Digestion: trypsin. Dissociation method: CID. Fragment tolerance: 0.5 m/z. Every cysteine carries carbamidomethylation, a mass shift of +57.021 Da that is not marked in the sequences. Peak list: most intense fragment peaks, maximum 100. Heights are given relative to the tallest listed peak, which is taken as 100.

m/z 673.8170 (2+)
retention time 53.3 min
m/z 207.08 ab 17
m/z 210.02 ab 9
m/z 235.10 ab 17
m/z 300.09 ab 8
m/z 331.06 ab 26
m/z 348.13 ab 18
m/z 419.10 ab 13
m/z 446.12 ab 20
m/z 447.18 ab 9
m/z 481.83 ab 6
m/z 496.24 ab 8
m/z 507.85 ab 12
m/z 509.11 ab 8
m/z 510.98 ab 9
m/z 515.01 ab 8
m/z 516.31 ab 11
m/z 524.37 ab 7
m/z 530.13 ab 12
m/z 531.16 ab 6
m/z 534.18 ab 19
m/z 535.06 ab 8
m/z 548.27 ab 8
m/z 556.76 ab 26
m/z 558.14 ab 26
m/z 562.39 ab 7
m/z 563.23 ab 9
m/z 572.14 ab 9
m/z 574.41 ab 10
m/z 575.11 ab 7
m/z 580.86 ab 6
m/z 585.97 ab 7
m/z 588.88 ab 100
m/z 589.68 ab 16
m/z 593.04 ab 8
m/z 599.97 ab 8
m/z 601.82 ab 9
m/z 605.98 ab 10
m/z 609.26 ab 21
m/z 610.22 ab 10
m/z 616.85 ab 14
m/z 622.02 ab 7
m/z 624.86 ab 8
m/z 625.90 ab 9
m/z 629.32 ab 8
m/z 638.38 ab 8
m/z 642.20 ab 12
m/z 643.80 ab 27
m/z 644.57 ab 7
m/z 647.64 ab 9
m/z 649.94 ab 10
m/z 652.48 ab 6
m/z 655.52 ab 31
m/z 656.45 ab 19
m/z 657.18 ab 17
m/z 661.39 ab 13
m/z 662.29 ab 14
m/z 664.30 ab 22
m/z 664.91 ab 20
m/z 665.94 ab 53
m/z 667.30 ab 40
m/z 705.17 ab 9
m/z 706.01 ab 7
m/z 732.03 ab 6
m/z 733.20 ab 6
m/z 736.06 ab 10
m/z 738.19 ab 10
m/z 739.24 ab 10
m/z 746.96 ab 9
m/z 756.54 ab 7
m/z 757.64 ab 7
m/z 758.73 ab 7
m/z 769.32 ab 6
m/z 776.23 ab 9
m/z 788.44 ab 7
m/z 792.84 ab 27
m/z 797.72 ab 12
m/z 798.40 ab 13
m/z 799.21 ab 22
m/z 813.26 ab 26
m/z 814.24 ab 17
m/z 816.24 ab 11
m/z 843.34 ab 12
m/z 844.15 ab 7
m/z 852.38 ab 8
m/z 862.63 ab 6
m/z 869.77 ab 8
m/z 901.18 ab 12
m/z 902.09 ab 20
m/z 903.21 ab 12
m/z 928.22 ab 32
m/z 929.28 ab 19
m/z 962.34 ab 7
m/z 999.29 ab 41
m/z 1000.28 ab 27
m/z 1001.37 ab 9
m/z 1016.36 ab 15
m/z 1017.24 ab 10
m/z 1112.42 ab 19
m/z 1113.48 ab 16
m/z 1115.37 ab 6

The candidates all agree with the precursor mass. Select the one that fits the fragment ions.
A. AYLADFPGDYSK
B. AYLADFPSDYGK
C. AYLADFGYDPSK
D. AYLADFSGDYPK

C.

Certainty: firm
Fragment ions:
999.29 → y9
928.22 → y8
1000.28 → y9 iso1
813.26 → y7
556.76 → y10++
331.06 → y3
609.26 → y5
664.91 → parent-H2O++
446.12 → y4
929.28 → y8 iso1
1112.42 → y10
534.18 → b5
348.13 → b3
814.24 → y7 iso1
235.10 → b2
207.08 → a2
1016.36 → b9
419.10 → b4
738.19 → b7
1017.24 → b9 iso1
610.22 → y5 iso1
638.38 → y11++
535.06 → b5 iso1